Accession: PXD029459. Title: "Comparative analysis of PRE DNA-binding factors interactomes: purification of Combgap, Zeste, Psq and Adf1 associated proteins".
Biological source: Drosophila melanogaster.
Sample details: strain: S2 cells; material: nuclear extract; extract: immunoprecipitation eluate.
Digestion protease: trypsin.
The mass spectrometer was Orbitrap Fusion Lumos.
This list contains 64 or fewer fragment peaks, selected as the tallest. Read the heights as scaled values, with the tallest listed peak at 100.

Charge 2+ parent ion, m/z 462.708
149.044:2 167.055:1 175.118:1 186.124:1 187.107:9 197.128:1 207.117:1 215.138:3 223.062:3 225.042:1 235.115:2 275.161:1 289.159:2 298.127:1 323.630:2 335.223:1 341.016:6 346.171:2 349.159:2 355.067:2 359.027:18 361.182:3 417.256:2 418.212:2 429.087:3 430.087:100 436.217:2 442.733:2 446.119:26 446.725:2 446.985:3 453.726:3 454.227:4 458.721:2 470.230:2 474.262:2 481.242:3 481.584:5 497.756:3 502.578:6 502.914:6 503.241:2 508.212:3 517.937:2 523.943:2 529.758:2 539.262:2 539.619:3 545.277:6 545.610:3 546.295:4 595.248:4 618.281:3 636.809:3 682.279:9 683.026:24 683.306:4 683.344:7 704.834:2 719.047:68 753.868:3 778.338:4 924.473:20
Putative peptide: EISSM[+15.9949]ADR
Conf.: high, 90%
PTMs: oxidation on M5; Elemental formula: C35H61N11O16S; Theoretical neutral mass: 923.4018 Da; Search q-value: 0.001; Organism: Drosophila melanogaster; Order not shown by the fragments: E1-I2, A6-D7
Assigned peaks:
175.118: y1
361.182: y3
508.212: y4
595.248: y5
298.127: y5++
682.279: y6
618.281: y6-CH4SO
778.338: y7-NH3
215.138: a2